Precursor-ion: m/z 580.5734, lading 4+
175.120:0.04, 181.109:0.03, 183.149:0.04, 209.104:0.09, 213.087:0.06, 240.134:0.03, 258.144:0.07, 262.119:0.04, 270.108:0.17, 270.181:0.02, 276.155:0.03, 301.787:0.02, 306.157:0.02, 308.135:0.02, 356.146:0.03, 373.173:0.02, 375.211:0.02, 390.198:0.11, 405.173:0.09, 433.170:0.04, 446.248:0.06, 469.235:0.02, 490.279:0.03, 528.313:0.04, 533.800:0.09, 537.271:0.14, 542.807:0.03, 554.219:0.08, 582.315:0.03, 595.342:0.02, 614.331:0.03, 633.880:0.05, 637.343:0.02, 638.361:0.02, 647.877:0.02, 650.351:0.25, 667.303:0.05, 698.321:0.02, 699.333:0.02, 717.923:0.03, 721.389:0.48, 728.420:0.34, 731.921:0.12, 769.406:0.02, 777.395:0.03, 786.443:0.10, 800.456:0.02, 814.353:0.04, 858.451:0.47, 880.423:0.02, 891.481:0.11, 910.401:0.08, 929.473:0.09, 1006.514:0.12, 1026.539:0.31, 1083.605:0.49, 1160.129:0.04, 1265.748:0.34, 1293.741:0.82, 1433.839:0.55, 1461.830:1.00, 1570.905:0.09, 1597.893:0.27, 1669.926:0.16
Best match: RFAAPSRPLSPLPAHALFNEK [high]
Mods: none; Elemental formula: C107H167N31O27; Calculated monoisotopic mass: 2318.2648 Da; Error: -0.1 ppm; Cleavages seen: 12 of 20; Source protein: ATP citrate synthase (acl1, A0A8S8ZNB4); Organism: Sordaria macrospora; Precursor neutral mass: 2318.264 Da; Stretches of unproven order: R1-A3, P5-R7, P8-S10, P11-L12, E20-K21
Interpreted peaks: 276.16 [y2] | 390.20 [y3] | 537.27 [y4] | 650.35 [y5] | 721.39 [y6] | 858.45 [y7] | 929.47 [y8] | 1026.54 [y9] | 375.21 [b3] | 446.25 [b4] | 786.44 [b7] | 1083.61 [b10] | 1293.74 [b12] | 1461.83 [b14] | 1669.93 [b16] | 258.14 [y2-H2O] | 373.17 [y3-NH3] | 769.41 [b7-NH3] | 490.28 [b9-NH3(2+)] | 533.80 [b10-NH3(2+)] | 582.32 [b11-NH3(2+)] | 638.36 [b12-H2O(2+)] | 1265.75 [a12] | 1433.84 [a14] | 181.11 [int. AH-CO] | 209.10 [int. AH] | 240.13 [int. AAP] | 262.12 [int. FN] | 306.16 [int. PAH] | 637.34 [int. PAHALF]
Probably co-isolated: GPDYPEEILK/2 at m/z 580.79, with 270.11 [b3] | 433.17 [b4] | 728.42 [y6] | 891.48 [y7] | 1006.51 [y8]

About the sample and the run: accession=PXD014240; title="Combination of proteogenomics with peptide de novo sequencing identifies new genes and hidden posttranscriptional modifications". The sample material stems from Sordaria macrospora. Conditions of this sample: strain: R19027 (wild type); genotype: wild type; genome: PRJNA391581; material: mycelium; time: 7 days; medium: BMM liquid medium; method: trypsin digestion, pH 8. The proteins underwent trypsin digestion.